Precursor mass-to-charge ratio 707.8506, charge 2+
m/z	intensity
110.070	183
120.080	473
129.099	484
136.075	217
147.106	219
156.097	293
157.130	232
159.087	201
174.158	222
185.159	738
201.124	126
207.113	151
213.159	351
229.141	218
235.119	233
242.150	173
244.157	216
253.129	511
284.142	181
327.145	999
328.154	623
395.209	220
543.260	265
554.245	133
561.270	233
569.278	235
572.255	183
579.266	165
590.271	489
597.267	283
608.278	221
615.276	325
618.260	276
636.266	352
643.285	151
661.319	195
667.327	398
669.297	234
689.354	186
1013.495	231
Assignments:
  110.070 immonium H
  120.080 immonium F
  213.159 b2
  235.119 y2-H2O
  253.129 y2
  669.297 y5
Assignment: LVDASFIWTEPH
Estimated probability: 0.40

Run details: The peptides come from proteins digested with trypsin.